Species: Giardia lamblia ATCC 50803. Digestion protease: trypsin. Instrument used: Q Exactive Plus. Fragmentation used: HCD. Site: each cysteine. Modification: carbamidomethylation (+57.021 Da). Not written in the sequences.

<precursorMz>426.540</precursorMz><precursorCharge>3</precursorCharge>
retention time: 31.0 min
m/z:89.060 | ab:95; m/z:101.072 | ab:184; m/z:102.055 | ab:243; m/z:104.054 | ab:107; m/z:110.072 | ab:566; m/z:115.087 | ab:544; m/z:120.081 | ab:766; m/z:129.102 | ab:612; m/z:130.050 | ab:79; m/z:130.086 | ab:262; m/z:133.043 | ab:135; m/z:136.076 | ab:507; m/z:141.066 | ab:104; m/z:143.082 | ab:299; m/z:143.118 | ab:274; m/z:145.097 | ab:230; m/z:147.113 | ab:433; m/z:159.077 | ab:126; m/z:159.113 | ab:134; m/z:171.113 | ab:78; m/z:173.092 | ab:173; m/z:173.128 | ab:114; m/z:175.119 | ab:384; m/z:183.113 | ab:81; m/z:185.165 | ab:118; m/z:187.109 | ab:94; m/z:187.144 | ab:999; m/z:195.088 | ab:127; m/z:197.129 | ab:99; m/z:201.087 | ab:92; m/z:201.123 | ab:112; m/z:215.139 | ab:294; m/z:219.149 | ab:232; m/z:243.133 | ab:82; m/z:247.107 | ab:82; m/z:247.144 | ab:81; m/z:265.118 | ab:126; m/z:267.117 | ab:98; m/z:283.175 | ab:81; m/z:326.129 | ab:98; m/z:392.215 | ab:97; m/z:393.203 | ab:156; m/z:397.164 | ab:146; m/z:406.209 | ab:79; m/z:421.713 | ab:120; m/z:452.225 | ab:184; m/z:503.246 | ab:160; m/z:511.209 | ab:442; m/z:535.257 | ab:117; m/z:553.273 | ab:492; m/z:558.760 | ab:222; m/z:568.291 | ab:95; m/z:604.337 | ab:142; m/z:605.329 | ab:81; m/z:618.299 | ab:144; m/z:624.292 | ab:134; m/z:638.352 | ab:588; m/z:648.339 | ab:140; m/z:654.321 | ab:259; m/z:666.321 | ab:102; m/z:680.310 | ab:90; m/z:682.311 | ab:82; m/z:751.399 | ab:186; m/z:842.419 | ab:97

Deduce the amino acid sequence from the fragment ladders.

Precursor neutral mass is 1276.598 Da (m/z 426.540, charge state 3+).

Take water plus a proton (19.018) as the start and read the y series from the C-terminus:
y1 175.119: +156.101 = R
y3 452.225: +277.106 = a gap that fits N + Y (order open)
y4 553.273: +101.048 = T
y5 654.321: +101.048 = T
Last y ion to whole peptide (MH+): 623.28 = a stretch that the mass alone does not identify

b series read N-terminus first; origin at a proton (1.007):
b2 195.088: +194.081 = a gap that fits G + H (order open)
b3 326.129: +131.041 = M
b4 397.164: +71.035 = A
b5 511.209: +114.045 = N
b6 624.292: +113.083 = L/I

Putting the steps together: (194.081 Da)MANLTT(277.106 Da)R. This is not a full sequence. L is written for L/I.

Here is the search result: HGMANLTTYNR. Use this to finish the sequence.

HG weighs 194.080, for the gap of 194.081.
YN weighs 277.106, for the gap of 277.106.
The peptide's calculated mass is 1276.598 Da.

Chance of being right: 0.99
What each peak is:
* 175.119 = y1+
* 452.225 = y3+
* 553.273 = y4+
* 654.321 = y5+
* 195.088 = b2+
* 326.129 = b3+
* 397.164 = b4+
* 511.209 = b5+
* 624.292 = b6+
* 104.054 = Imm-M
* 110.072 = Imm-H
* 136.076 = Imm-Y